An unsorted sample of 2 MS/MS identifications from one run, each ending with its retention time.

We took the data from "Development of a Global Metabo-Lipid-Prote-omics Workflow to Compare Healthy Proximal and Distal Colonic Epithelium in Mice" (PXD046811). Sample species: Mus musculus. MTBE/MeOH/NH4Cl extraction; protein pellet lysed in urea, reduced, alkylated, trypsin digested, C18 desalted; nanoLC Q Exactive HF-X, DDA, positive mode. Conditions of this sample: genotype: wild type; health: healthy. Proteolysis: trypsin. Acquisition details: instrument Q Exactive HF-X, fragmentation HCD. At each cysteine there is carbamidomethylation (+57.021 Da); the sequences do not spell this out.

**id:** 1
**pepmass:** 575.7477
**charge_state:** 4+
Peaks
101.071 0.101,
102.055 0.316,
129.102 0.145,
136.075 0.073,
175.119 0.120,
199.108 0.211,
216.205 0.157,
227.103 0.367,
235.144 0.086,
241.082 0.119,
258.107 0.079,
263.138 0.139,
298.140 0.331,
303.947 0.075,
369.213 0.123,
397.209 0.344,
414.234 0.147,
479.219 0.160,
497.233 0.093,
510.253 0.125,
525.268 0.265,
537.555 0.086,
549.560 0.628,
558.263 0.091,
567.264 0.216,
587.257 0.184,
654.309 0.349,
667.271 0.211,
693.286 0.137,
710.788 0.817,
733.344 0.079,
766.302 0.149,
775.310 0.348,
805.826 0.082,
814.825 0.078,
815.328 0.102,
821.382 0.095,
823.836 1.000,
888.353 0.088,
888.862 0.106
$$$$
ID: PEAVQEPESCSEHRAECER - 99%
Fragment assignments: imm(Q) at 101.07, imm(E) at 102.06, y1 at 175.12, a2 at 199.11, b2 at 227.10, int. QE at 258.11, b3 at 298.14, a4 at 369.21, b4 at 397.21, y7++ at 479.22, b5 at 525.27, y13+++ at 549.56, y9++ at 587.26, b6 at 654.31, y10++ at 667.27, y11++ at 710.79, y12-H2O++ at 766.30, y12++ at 775.31, y13-H2O++ at 814.83, y13-NH3++ at 815.33, y13++ at 823.84, y14++ at 888.35, y14++ 13C at 888.86
Elution time: 32.1 minutes

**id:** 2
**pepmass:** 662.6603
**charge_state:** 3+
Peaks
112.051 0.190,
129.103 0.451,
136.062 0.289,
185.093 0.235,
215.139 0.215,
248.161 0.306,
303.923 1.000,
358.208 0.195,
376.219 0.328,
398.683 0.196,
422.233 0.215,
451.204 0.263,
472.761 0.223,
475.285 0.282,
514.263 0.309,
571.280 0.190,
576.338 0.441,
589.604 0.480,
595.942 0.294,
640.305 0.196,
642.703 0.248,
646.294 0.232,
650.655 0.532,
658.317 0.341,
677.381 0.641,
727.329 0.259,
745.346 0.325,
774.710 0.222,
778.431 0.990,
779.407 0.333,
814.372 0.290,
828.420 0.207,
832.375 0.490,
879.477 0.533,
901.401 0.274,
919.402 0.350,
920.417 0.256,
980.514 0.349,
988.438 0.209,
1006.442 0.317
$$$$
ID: RLEN[Deamidated]GSSSSSTTTTTVQTK - 95%
Fragment assignments: y1-H2O at 129.10, y2 at 248.16, y3-H2O at 358.21, y3 at 376.22, b9-H2O++ at 451.20, y4 at 475.29, b4 at 514.26, b5 at 571.28, y5 at 576.34, b6-H2O at 640.31, b13-H2O++ at 646.29, b6 at 658.32, y6 at 677.38, b7-H2O at 727.33, b7 at 745.35, y7 at 778.43, b8-H2O at 814.37, b8 at 832.38, y8 at 879.48, b9-H2O at 901.40, b9 at 919.40, b18++ at 920.42, y9 at 980.51, b10-H2O at 988.44, b10 at 1006.44
Elution time: 30.5 minutes